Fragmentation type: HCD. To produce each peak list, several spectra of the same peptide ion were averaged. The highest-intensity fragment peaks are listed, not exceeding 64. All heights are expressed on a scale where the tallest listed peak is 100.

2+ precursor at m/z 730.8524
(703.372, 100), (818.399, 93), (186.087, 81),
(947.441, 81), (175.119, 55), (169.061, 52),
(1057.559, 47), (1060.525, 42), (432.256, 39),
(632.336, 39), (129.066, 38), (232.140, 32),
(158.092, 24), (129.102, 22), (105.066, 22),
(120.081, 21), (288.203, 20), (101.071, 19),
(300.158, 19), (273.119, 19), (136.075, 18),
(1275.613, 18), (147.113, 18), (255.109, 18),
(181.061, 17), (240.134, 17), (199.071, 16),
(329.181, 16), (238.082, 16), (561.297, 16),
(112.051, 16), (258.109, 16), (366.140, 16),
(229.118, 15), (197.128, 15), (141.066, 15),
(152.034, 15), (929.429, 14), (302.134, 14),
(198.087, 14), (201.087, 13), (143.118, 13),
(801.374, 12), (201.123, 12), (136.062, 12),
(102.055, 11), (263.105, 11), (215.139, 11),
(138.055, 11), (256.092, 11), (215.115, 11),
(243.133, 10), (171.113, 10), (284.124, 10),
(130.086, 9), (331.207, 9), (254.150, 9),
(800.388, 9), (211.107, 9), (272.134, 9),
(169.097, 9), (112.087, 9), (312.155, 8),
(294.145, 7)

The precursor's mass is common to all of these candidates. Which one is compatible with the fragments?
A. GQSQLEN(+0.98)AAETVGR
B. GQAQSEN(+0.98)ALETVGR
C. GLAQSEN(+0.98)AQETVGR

It's A: GQSQLEN(+0.98)AAETVGR.

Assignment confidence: 0.99
Matched peaks:
ion	m/z
y1	175.119
y2	232.140
y3	331.207
y4	432.256
y5	561.297
y6	632.336
y7	703.372
y8	818.399
y9	947.441
y10	1060.525
y12	1275.613
b2	186.087
b3	273.119
y2-NH3	215.115
y8-H2O	800.388
y8-NH3	801.374
y9-H2O	929.429
b2-NH3	169.061
b3-H2O	255.109
b3-NH3	256.092
a2	158.092
int. AE	201.087
int. TV	201.123
int. LE-CO	215.139
int. LE	243.133
int. N(+0.98)AA	258.109
int. AET-H2O	284.124
int. AET	302.134
int. SQL	329.181
imm(Q)	101.071
imm(E)	102.055
imm(R-NH3)	112.087